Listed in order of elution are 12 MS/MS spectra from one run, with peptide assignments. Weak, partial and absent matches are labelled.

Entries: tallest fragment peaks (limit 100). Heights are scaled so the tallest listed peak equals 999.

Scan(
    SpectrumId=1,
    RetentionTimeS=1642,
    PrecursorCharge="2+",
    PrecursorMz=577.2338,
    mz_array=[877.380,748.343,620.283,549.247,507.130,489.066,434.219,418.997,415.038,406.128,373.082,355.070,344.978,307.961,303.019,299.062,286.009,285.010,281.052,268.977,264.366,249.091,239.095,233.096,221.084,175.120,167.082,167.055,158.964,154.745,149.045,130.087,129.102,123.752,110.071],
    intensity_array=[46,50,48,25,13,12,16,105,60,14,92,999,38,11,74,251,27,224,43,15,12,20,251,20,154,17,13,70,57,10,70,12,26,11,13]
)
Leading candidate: M[Oxidation]EEQADQMR (fairly confident)
Formula: C43H72N14O19S2; Calculated monoisotopic mass: 1152.4540 Da; Error: -0.8 ppm; Backbone bonds with an ion: 6 of 8; Species: Felis catus; Stretches of unproven order: M1-E2, Q7-M8
Identified fragments: 175.12 y1 +R | 434.22 y3 +QM | 549.25 y4 +D | 620.28 y5 +A | 748.34 y6 +Q | 877.38 y7 +E | 406.13 b3 +M[Oxidation]EE | 249.09 a2

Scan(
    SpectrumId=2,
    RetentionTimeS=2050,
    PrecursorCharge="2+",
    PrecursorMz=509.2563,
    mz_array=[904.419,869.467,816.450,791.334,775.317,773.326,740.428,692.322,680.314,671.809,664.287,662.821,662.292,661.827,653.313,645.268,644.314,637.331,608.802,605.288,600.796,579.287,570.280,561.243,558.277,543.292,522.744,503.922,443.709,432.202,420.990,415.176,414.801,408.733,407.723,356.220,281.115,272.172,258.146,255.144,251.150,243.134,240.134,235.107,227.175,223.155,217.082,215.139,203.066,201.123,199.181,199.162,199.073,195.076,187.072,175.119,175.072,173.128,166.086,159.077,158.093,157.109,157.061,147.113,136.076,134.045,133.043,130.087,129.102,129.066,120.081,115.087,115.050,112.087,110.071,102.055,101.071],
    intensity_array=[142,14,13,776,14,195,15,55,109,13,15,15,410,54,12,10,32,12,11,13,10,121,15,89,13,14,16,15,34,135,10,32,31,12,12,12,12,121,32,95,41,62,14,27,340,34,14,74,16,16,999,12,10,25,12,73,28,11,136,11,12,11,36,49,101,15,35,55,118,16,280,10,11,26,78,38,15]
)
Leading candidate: LLETEC[Carbamidomethyl]PR (confident)
Formula: C42H72N12O15S; Calculated monoisotopic mass: 1016.4961 Da; Error: +1.9 ppm; Backbone bonds with an ion: 7 of 7; Species: Felis catus; Stretches of unproven order: none
Identified fragments: 175.12 y1 +R | 272.17 y2 +P | 432.20 y3 +C[Carbamidomethyl] | 561.24 y4 +E | 662.29 y5 +T | 791.33 y6 +E | 904.42 y7 +L | 227.18 b2 +LL | 356.22 b3 +E | 157.11 y1-H2O | 158.09 y1-NH3 | 255.14 y2-NH3 | 415.18 y3-NH3 | 645.27 y5-NH3 | 773.33 y6-H2O | 443.71 y7-H2O++ | 199.18 a2 | 215.14 internal LE-CO | 243.13 internal LE | 102.06 immonium E | 112.09 immonium R-NH3 | 133.04 immonium C(cam)

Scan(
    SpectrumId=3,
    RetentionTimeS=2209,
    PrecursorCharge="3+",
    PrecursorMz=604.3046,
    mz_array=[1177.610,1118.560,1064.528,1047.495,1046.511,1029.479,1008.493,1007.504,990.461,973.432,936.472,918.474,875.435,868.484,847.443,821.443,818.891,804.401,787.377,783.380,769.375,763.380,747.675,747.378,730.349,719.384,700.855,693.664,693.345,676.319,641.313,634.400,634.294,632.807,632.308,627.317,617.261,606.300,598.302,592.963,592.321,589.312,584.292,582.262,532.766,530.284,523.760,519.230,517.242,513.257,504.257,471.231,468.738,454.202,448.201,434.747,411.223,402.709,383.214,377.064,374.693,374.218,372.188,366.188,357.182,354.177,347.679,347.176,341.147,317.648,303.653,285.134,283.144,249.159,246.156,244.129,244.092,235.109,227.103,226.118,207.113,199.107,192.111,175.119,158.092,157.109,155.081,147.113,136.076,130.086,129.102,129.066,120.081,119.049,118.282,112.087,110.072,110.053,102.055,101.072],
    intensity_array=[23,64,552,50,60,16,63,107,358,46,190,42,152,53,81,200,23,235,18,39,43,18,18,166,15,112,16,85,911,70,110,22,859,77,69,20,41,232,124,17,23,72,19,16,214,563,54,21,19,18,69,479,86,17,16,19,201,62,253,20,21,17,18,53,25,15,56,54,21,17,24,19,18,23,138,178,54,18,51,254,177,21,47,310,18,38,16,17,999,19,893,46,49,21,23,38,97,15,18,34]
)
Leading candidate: no confident match

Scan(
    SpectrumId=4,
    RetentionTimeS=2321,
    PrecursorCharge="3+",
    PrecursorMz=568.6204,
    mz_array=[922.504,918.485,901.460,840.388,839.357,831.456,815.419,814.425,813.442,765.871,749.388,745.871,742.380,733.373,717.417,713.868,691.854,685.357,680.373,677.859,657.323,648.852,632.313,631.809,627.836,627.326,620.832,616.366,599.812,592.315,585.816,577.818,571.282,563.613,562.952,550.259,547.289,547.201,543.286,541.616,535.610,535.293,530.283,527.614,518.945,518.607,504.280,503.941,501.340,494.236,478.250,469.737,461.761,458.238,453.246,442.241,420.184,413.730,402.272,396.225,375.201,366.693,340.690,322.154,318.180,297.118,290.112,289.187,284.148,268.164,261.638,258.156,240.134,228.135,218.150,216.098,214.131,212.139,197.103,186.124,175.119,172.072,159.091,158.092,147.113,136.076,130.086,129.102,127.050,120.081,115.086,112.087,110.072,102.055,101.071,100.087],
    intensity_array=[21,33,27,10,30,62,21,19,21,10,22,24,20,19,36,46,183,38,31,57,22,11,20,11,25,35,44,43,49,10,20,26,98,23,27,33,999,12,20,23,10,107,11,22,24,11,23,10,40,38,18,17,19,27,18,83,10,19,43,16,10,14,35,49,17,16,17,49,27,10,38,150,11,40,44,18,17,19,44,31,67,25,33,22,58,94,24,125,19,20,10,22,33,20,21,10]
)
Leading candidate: GRLDEVREQVAEM[Oxidation]R (confident)
Formula: C68H118N24O25S; Calculated monoisotopic mass: 1702.8421 Da; Error: -1.6 ppm; Backbone bonds with an ion: 7 of 13; Species: Felis catus; Stretches of unproven order: G1-R2, L3-D4, V6-R7, Q9-E12
Identified fragments: 175.12 y1 +R | 322.15 y2 +M[Oxidation] | 631.81 y10++ | 745.87 y12++ +LD | 214.13 b2 +GR | 442.24 b4 +LD | 571.28 b5 +E | 413.73 b7++ +VR | 478.25 b8++ +E | 691.85 b12++ | 158.09 y1-NH3 | 258.16 y2-CH4SO | 458.24 y4-CH4SO | 685.36 y6-CH4SO | 599.81 y10-CH4SO++ | 713.87 y12-CH4SO++ | 197.10 b2-NH3 | 469.74 b8-NH3++ | 543.29 a5 | 547.29 parent-CH4SO+++ | 101.07 immonium Q | 102.06 immonium E | 112.09 immonium R-NH3

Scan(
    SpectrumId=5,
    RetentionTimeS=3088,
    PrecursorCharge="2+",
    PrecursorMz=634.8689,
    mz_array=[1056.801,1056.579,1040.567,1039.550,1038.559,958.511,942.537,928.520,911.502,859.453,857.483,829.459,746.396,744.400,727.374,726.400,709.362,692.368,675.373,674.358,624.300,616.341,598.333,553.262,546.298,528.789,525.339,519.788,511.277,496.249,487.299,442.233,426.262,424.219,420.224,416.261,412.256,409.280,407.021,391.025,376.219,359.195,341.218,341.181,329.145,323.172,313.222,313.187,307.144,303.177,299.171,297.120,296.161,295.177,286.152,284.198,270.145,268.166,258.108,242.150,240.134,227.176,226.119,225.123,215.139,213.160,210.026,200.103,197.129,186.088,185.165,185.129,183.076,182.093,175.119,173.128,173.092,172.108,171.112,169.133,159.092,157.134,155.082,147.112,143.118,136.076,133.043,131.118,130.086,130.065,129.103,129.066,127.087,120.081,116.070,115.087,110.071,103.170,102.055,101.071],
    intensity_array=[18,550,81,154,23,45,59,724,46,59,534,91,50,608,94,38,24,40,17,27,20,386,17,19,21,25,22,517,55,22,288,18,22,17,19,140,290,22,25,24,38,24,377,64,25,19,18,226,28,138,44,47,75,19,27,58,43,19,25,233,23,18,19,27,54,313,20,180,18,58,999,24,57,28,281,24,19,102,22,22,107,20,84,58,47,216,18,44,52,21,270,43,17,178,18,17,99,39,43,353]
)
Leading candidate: VIQALQEALQR (confident)
Formula: C55H97N17O17; Calculated monoisotopic mass: 1267.7248 Da; Error: -1.3 ppm; Backbone bonds with an ion: 9 of 10; Species: Felis catus; Stretches of unproven order: V1-I2
Identified fragments: 175.12 y1 +R | 303.18 y2 +Q | 416.26 y3 +L | 487.30 y4 +A | 616.34 y5 +E | 744.40 y6 +Q | 857.48 y7 +L | 928.52 y8 +A | 1056.58 y9 +Q | 528.79 y9++ | 213.16 b2 +VI | 341.22 b3 +Q | 412.26 b4 +A | 525.34 b5 +L | 286.15 y2-NH3 | 598.33 y5-H2O | 727.37 y6-NH3 | 911.50 y8-NH3 | 1039.55 y9-NH3 | 519.79 y9-H2O++ | 185.17 a2 | 313.22 a3 | 157.13 internal AL-CO | 172.11 internal QA-CO | 185.13 internal AL | 200.10 internal QA | 242.15 internal IQ | 258.11 internal QE | 313.19 internal IQA | 329.15 internal QEA | 442.23 internal ALQE | 101.07 immonium Q | 102.06 immonium E

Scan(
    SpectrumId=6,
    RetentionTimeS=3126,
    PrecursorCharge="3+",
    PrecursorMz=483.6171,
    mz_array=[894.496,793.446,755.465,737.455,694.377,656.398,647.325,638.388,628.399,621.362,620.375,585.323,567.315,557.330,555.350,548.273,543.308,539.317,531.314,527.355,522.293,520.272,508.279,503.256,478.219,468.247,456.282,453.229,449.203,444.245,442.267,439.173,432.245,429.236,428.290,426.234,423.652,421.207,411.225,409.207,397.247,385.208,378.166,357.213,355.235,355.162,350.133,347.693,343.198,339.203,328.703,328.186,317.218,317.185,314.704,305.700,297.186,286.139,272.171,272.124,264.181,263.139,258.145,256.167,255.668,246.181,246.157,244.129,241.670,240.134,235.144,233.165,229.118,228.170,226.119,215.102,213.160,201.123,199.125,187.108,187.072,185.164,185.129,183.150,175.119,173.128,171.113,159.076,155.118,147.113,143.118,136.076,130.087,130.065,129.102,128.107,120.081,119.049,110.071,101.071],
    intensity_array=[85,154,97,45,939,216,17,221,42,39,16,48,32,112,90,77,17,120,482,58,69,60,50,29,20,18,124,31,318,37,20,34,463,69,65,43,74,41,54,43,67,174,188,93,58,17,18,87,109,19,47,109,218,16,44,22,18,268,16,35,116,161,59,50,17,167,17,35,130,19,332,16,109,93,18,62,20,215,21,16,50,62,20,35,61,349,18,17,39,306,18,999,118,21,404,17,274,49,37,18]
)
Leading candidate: VKDLVTVYVDAVK (confident)
Formula: C67H113N15O20; Calculated monoisotopic mass: 1447.8286 Da; Error: +0.6 ppm; Backbone bonds with an ion: 11 of 12; Species: Felis catus; Stretches of unproven order: V1-K2
Identified fragments: 147.11 y1 +K | 246.18 y2 +V | 317.22 y3 +A | 432.25 y4 +D | 531.31 y5 +V | 694.38 y6 +Y | 347.69 y6++ | 793.45 y7 +V | 894.50 y8 +T | 228.17 b2 +VK | 343.20 b3 +D | 456.28 b4 +L | 555.35 b5 +V | 656.40 b6 +T | 328.70 b6++ | 755.47 b7 +V | 129.10 y1-H2O | 130.09 y1-NH3 | 638.39 b6-H2O | 737.46 b7-H2O | 428.29 a4 | 527.36 a5 | 628.40 a6 | 143.12 internal AV-CO | 159.08 internal DA-CO | 171.11 internal AV | 173.13 internal VT-CO | 185.16 internal LV-CO | 187.07 internal DA | 187.11 internal VD-CO | 201.12 internal VT | 213.16 internal LV | 215.10 internal VD | 229.12 internal DL | 235.14 internal VY-CO | 244.13 internal KD | 263.14 internal VY | 286.14 internal VDA | 328.19 internal DLV | 357.21 internal KDL | 378.17 internal YVD | 385.21 internal VDAV | 429.24 internal DLVT | 449.20 internal YVDA | 136.08 immonium Y

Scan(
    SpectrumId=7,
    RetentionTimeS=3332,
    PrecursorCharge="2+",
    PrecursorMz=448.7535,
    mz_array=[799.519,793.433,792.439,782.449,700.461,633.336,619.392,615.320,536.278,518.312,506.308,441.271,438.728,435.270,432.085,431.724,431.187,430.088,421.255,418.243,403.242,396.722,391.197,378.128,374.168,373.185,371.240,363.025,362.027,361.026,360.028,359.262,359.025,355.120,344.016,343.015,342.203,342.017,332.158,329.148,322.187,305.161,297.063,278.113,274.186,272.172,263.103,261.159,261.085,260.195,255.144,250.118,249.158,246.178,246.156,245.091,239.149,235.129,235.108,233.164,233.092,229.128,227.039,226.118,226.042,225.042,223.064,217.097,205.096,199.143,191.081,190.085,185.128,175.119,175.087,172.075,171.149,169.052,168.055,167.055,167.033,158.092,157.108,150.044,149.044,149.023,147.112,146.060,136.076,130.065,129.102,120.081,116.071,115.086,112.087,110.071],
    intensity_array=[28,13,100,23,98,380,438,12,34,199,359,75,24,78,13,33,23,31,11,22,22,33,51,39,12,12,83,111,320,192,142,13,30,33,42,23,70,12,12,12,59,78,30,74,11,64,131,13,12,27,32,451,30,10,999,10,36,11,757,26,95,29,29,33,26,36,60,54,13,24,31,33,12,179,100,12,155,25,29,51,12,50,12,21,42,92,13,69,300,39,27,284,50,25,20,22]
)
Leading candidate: NYLAIFR (confident)
Formula: C43H65N11O10; Calculated monoisotopic mass: 895.4916 Da; Error: +1.0 ppm; Backbone bonds with an ion: 6 of 6; Species: Felis catus; Stretches of unproven order: none
Identified fragments: 175.12 y1 +R | 322.19 y2 +F | 435.27 y3 +I | 506.31 y4 +A | 619.39 y5 +L | 782.45 y6 +Y | 278.11 b2 +NY | 391.20 b3 +L | 157.11 y1-H2O | 158.09 y1-NH3 | 305.16 y2-NH3 | 418.24 y3-NH3 | 261.09 b2-NH3 | 373.19 b3-H2O | 374.17 b3-NH3 | 250.12 a2 | 112.09 immonium R-NH3 | 120.08 immonium F | 136.08 immonium Y

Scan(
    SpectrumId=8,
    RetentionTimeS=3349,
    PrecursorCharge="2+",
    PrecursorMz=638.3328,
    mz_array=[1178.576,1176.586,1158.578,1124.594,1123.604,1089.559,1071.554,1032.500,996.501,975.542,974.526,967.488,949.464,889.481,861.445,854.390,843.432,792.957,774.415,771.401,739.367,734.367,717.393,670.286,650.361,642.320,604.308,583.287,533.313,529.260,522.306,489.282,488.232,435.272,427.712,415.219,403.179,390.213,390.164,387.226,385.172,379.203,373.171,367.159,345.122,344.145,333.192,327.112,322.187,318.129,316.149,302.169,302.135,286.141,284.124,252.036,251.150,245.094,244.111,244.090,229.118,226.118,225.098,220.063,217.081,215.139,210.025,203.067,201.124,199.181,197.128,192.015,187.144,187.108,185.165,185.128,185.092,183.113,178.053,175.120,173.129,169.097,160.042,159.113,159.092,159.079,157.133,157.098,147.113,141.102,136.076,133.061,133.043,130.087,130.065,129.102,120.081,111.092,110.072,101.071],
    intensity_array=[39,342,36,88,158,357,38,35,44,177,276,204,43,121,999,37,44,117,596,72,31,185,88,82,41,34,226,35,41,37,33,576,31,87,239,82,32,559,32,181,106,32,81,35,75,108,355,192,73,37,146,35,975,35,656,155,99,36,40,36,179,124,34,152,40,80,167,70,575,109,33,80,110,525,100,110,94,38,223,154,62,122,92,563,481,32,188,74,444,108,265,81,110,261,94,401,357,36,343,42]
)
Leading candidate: VSDLSGLDVGWK (confident)
Formula: C57H90N14O19; Calculated monoisotopic mass: 1274.6507 Da; Error: +0.3 ppm; Backbone bonds with an ion: 11 of 11; Species: Felis catus; Stretches of unproven order: none
Identified fragments: 147.11 y1 +K | 333.19 y2 +W | 390.21 y3 +G | 489.28 y4 +V | 604.31 y5 +D | 717.39 y6 +L | 774.42 y7 +G | 861.45 y8 +S | 974.53 y9 +L | 1089.56 y10 +D | 1176.59 y11 +S | 187.11 b2 +VS | 302.14 b3 +D | 415.22 b4 +L | 129.10 y1-H2O | 130.09 y1-NH3 | 843.43 y8-H2O | 1071.55 y10-H2O | 1158.58 y11-H2O | 169.10 b2-H2O | 284.12 b3-H2O | 159.11 a2 | 387.23 a4 | 157.10 internal VG | 173.13 internal LS-CO | 183.11 internal LS-H2O | 201.12 internal LS | 203.07 internal SD | 229.12 internal DL | 286.14 internal GLD | 316.15 internal SDL | 373.17 internal DLSG | 403.18 internal SDLS | 159.09 immonium W

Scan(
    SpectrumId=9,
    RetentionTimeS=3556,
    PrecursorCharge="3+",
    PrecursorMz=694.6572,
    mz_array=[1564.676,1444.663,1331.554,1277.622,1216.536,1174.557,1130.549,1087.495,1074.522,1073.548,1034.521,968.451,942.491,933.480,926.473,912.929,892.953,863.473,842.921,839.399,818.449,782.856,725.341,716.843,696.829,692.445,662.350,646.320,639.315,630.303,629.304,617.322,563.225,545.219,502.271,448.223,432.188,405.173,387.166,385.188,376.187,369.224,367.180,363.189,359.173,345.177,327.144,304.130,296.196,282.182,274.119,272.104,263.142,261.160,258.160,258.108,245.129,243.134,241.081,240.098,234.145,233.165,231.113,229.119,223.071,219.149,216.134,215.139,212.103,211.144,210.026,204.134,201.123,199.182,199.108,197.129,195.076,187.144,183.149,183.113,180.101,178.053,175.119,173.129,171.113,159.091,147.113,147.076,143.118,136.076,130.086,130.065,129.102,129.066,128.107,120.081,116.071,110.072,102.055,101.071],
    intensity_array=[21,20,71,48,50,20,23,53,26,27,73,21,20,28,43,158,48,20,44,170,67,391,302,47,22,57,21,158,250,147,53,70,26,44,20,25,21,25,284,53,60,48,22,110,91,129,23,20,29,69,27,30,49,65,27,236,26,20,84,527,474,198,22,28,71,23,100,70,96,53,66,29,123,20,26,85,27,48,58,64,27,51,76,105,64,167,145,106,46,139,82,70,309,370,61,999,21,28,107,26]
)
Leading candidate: EQFLDGDGWTDRWIESK (confident)
Formula: C93H132N24O31; Calculated monoisotopic mass: 2080.9490 Da; Error: +0.4 ppm; Backbone bonds with an ion: 13 of 16; Species: Felis catus; Stretches of unproven order: E1-Q2, G8-W9, W13-I14
Identified fragments: 147.11 y1 +K | 234.15 y2 +S | 363.19 y3 +E | 662.35 y5 +WI | 818.45 y6 +R | 933.48 y7 +D | 1034.52 y8 +T | 1277.62 y10 +GW | 639.32 y10++ | 696.83 y11++ +D | 725.34 y12++ +G | 782.86 y13++ +D | 839.40 y14++ +L | 912.93 y15++ +F | 258.11 b2 +EQ | 405.17 b3 +F | 129.10 y1-H2O | 130.09 y1-NH3 | 216.13 y2-H2O | 345.18 y3-H2O | 630.30 y10-H2O++ | 968.45 y16-NH3++ | 240.10 b2-H2O | 241.08 b2-NH3 | 387.17 b3-H2O | 102.06 a1 | 201.12 internal LD-CO | 215.14 internal IE-CO | 229.12 internal LD | 233.17 internal FL-CO | 243.13 internal IE | 261.16 internal FL | 376.19 internal FLD | 101.07 immonium Q | 120.08 immonium F | 159.09 immonium W

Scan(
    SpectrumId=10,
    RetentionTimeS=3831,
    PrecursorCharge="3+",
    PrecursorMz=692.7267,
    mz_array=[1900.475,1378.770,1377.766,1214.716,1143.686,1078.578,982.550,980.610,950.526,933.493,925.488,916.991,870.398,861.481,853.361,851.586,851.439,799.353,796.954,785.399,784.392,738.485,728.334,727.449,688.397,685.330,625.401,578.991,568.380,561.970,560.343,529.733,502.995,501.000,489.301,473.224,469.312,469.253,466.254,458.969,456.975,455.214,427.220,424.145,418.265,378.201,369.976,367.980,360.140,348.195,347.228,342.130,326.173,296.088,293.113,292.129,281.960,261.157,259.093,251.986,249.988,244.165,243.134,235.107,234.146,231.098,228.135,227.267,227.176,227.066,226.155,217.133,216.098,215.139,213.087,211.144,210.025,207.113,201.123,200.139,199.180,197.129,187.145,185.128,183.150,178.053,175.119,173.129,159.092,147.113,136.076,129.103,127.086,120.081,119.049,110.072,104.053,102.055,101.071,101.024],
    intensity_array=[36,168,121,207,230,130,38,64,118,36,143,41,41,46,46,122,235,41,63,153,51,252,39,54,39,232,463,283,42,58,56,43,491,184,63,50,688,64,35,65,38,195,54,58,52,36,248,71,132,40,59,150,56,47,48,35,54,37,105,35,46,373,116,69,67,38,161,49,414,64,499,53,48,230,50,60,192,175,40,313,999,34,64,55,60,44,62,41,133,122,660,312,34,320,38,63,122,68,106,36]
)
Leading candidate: ILEETLYAYELLGVPKPK (confident)
Formula: C99H158N20O28; Calculated monoisotopic mass: 2075.1554 Da; Error: +1.4 ppm; Backbone bonds with an ion: 12 of 17; Species: Felis catus; Stretches of unproven order: E3-L6, P15-K16
Identified fragments: 147.11 y1 +K | 244.17 y2 +P | 469.31 y4 +PK | 568.38 y5 +V | 625.40 y6 +G | 738.49 y7 +L | 851.59 y8 +L | 980.61 y9 +E | 1143.69 y10 +Y | 1214.72 y11 +A | 1377.77 y12 +Y | 925.49 y16++ | 227.18 b2 +IL | 933.49 b8 | 916.99 b16++ | 129.10 y1-H2O | 226.16 y2-H2O | 199.18 a2 | 342.13 internal EET-H2O | 360.14 internal EET | 378.20 internal TLY | 473.22 internal LEET | 102.06 immonium E | 136.08 immonium Y | 1378.77 y12 isotope

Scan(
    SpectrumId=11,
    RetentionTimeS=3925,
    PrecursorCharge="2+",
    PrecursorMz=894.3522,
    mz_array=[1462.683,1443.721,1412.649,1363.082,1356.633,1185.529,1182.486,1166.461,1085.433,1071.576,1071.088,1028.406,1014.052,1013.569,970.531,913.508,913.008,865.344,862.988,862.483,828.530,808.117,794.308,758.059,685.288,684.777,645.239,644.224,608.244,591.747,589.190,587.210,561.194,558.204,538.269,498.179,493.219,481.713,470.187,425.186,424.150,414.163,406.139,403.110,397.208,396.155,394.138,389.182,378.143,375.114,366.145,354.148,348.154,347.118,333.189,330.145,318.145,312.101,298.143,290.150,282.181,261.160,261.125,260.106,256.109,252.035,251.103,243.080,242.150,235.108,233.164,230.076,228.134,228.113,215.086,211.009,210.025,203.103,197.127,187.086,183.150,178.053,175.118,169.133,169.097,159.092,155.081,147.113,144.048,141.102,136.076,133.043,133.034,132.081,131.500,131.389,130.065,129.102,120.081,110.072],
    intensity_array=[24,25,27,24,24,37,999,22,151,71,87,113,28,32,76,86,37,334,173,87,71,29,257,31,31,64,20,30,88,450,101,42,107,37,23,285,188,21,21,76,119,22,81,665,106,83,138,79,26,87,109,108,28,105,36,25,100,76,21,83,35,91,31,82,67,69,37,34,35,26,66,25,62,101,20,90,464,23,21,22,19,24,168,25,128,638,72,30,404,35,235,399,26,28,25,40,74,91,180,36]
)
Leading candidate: C[Carbamidomethyl]VC[Carbamidomethyl]WPGYAGEDC[Carbamidomethyl]GTR (confident)
Formula: C73H106N22O25S3; Calculated monoisotopic mass: 1786.6862 Da; Error: +2.1 ppm; Backbone bonds with an ion: 11 of 14; Species: Felis catus; Stretches of unproven order: C1-V2, G9-E10, G13-T14
Identified fragments: 175.12 y1 +R | 333.19 y3 +GT | 493.22 y4 +C[Carbamidomethyl] | 608.24 y5 +D | 794.31 y7 +GE | 865.34 y8 +A | 1028.41 y9 +Y | 1085.43 y10 +G | 1182.49 y11 +P | 591.75 y11++ | 684.78 y12++ +W | 260.11 b2 +C[Carbamidomethyl]V | 133.04 a1 | 318.15 internal PGY | 389.18 internal PGYA | 136.08 immonium Y | 159.09 immonium W

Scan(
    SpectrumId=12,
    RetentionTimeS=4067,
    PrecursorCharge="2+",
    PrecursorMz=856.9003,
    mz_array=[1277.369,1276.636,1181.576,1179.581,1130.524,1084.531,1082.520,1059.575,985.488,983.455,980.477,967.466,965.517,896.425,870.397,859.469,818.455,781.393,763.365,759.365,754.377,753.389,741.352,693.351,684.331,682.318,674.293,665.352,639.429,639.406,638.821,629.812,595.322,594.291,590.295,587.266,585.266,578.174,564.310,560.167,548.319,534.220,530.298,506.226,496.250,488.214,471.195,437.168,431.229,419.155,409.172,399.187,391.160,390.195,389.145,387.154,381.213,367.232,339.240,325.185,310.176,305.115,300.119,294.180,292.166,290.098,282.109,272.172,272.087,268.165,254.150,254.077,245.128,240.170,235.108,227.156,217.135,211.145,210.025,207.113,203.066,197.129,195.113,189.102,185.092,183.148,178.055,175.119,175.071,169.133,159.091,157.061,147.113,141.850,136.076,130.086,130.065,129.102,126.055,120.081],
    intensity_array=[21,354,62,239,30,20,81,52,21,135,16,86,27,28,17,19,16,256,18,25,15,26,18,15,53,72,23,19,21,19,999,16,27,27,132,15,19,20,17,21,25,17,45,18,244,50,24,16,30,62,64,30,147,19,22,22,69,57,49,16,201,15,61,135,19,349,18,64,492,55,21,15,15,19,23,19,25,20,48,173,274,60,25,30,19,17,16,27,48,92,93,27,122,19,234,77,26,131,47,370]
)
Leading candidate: SDSFPPVSDWVWYK (confident)
Formula: C83H109N17O23; Calculated monoisotopic mass: 1711.7882 Da; Error: -1.3 ppm; Backbone bonds with an ion: 12 of 13; Stretches of unproven order: S1-D2
Identified fragments: 147.11 y1 +K | 310.18 y2 +Y | 496.25 y3 +W | 595.32 y4 +V | 781.39 y5 +W | 896.43 y6 +D | 983.46 y7 +S | 1082.52 y8 +V | 1179.58 y9 +P | 590.30 y9++ | 1276.64 y10 +P | 638.82 y10++ | 203.07 b2 +SD | 290.10 b3 +S | 437.17 b4 +F | 534.22 b5 +P | 129.10 y1-H2O | 130.09 y1-NH3 | 292.17 y2-H2O | 629.81 y10-H2O++ | 272.09 b3-H2O | 419.16 b4-H2O | 175.07 a2 | 409.17 a4 | 506.23 a5 | 169.13 internal PV-CO | 195.11 internal PP | 197.13 internal PV | 207.11 internal SF-CO | 217.14 internal FP-CO | 235.11 internal SF | 245.13 internal FP | 294.18 internal PPV | 381.21 internal PPVS | 389.15 internal SDW | 399.19 internal PVSD | 488.21 internal VSDW | 585.27 internal PVSDW | 682.32 internal PPVSDW | 684.33 internal PVSDWV | 120.08 immonium F | 136.08 immonium Y | 159.09 immonium W

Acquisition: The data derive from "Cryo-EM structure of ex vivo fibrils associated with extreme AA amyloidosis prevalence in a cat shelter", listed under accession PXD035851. Sample species: Felis catus. Kidney amyloid fibrils extracted by collagenase digestion, Tris-EDTA homogenisation and water extraction; urea/DTT solubilised, alkylated, trypsin digested, C18 cleanup; nanoLC C18 70 min gradient, Q Exactive positive mode, top-10 HCD DDA. Recorded for this sample: strain: domestic short hair; material: kidney; health: AA amyloidosis with renal failure; setting: animal shelter. Peptides were produced with trypsin as the protease. Instrument: Q Exactive; fragmentation: HCD.